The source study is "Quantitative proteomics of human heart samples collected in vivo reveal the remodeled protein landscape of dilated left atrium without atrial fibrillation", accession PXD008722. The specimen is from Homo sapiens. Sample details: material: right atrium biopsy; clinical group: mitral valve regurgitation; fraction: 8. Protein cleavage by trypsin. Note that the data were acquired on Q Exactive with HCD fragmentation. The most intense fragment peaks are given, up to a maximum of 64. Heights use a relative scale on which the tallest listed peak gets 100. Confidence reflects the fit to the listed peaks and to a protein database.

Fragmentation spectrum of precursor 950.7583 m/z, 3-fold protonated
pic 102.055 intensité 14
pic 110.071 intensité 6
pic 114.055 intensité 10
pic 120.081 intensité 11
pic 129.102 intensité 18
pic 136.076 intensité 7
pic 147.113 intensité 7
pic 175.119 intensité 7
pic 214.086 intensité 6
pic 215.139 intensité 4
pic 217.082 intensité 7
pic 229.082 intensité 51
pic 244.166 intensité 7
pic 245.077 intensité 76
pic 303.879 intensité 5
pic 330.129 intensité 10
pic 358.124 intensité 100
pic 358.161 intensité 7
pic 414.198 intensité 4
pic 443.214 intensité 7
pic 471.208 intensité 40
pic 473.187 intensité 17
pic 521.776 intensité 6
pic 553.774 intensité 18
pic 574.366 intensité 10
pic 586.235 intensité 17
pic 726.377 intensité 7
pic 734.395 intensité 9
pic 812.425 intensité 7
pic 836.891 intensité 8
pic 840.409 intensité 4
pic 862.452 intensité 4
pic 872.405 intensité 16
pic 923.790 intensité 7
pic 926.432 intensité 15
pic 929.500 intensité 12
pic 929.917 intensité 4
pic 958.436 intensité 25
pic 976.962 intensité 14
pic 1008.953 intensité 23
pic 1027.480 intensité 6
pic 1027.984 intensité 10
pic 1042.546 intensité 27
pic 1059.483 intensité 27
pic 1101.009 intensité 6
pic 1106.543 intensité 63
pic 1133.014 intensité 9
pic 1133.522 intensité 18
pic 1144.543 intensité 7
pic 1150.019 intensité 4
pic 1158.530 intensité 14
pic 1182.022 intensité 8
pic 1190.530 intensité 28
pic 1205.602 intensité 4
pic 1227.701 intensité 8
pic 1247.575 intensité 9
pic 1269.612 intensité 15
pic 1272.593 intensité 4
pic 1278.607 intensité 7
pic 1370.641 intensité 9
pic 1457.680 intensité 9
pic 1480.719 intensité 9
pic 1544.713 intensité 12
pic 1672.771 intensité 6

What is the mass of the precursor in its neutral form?
The calculation (m/z − 1.00728) × 3 returns 2849.253 Da.

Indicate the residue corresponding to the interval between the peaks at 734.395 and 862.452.
Gap: 128.057 | Match: glutamine (Q) | Residue mass: 128.059

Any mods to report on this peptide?
Yes, acetylation on the N-terminus, oxidation on M19 and carbamidomethylation on C21.

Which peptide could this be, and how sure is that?
(ac)-ADEIDFTTGDAGASSTYPM(ox)QC(cam)SALRK (confidence 99%)

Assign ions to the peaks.
  102.055 imm(E)
  114.055 b1
  120.081 imm(F)
  129.102 y1-H2O
  136.076 imm(Y)
  147.113 y1
  217.082 internal-DE-CO
  229.082 b2
  245.077 internal-DE
  330.129 a3
  358.124 b3
  358.161 internal-DEI
  443.214 a4
  471.208 b4
  473.187 internal-DEID
  521.776 y9-CH4SO(2+)
  553.774 y9(2+)
  574.366 y5
  586.235 b5
  734.395 y6
  836.891 y15(2+)
  840.409 y16-CH4SO(2+)
  862.452 y7
  872.405 y16(2+)
  926.432 y18-CH4SO(2+)
  929.917 y17(2+)
  958.436 y18(2+)
  976.962 y19-CH4SO(2+)
  1008.953 y19(2+)
  1027.480 y20-CH4SO(2+)
  1027.984 y20-CH4SO(2+) 13C
  1042.546 y9-CH4SO
  1059.483 y20(2+)
  1101.009 y21-CH4SO(2+)
  1106.543 y9
  1133.014 y21(2+)
  1133.522 y21(2+) 13C
  1158.530 y22-CH4SO(2+)
  1182.022 y22-NH3(2+)
  1190.530 y22(2+)
  1205.602 y10-CH4SO
  1269.612 y10
  1370.641 y11
  1457.680 y12
  1480.719 y13-CH4SO
  1544.713 y13
  1672.771 y15

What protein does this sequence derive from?
Eukaryotic translation initiation factor 5A-2 (EIF5A2, Q9GZV4), residues 2 to 27.

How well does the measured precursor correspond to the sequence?
Taking 950.7567 as the calculated m/z, the error equals +1.6 ppm.

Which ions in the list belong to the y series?
y1, y5, y6, y7, y9, y10, y11, y12, y13, y15, y16, y17, y18, y19, y20, y21 and y22.

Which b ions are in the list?
b1, b2, b3, b4 and b5.